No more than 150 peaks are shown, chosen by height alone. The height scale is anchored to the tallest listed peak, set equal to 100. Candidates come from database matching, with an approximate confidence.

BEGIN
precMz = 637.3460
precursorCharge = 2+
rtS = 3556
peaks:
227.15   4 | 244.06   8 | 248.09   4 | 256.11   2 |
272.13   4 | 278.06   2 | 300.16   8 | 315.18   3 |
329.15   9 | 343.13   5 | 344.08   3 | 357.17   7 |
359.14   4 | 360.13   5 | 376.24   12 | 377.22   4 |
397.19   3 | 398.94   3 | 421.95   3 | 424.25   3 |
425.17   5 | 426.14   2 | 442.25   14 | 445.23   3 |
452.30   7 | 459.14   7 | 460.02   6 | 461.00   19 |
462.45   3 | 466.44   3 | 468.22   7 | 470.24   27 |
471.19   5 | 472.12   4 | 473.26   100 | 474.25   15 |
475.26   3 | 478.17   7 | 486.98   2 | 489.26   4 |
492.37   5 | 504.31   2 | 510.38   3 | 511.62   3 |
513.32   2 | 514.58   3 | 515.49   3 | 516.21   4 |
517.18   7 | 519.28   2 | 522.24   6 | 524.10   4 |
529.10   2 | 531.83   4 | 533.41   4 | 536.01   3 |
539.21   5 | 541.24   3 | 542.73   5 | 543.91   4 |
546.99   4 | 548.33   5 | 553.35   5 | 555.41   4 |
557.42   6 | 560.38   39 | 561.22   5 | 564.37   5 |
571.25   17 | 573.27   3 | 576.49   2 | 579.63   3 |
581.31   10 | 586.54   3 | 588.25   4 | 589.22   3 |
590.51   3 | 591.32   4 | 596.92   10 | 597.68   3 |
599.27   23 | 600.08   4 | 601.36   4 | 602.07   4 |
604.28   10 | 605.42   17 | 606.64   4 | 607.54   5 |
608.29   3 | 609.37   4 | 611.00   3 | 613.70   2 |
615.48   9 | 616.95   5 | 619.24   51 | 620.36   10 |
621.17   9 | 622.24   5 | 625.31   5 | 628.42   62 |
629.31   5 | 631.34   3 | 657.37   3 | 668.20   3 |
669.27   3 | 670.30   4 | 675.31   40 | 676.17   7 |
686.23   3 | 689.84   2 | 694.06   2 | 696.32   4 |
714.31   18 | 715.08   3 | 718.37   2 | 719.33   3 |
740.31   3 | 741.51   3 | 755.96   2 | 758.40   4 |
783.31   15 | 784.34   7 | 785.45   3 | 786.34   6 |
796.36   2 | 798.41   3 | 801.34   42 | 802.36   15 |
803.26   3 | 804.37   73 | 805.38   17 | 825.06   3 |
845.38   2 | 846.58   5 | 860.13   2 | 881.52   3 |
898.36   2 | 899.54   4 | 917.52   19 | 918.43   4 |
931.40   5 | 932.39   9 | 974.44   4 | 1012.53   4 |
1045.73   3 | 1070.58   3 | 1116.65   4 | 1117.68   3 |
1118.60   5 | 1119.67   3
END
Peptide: AGDLLEDSPK[+229.1629]
Reliability: 99%
Alternative assignments: -
Modified residues: a TMT 6/10/11-plex tag on K10; Chemical formula: C52[13C]4H93N12[15N]O20; Calculated monoisotopic mass: 1272.6764 Da; Share of listed intensity explained: 53%; Bonds covered: 7 of 9; Source protein: Hepatoma-derived growth factor (HDGF, P51858); Location: 158-167; Species: Homo sapiens; Measured neutral mass: 1272.677 Da; Order not fixed by the main ion series: A1-D3
Annotation: b3+ = 244.06 | a4+ = 329.15 | b4+ = 357.17 | y1+ = 376.24 | a5+ = 442.25 | b5+ = 470.24 | b5+ iso1 = 471.19 | y2+ = 473.26 | y2+ iso1 = 474.25 | y3+ = 560.38 | y3+ iso1 = 561.22 | a6+ = 571.25 | b6-H2O+ = 581.31 | b6+ = 599.27 | b6+ iso1 = 600.08 | precursor-H2O++ = 628.42 | y4-H2O+ = 657.37 | y4+ = 675.31 | y4+ iso1 = 676.17 | b7-H2O+ = 696.32 | b7+ = 714.31 | b8-H2O+ = 783.31 | b8-H2O+ iso1 = 784.34 | b8+ = 801.34 | b8+ iso1 = 802.36 | y5+ = 804.37 | y5+ iso1 = 805.38 | b9+ = 898.36 | y6+ = 917.52 | y6+ iso1 = 918.43 | y7-H2O+ = 1012.53

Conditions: The sample was taken from Homo sapiens. Sample conditions: strain: SH-SY5Y; material: cell lysate; extract: streptavidin enrichment of probe-labelled proteins. Proteolytic enzyme: trypsin. The spectra come from Orbitrap Fusion Lumos, and fragmentation was by CID. Expect fragment mass errors of up to 0.5 m/z.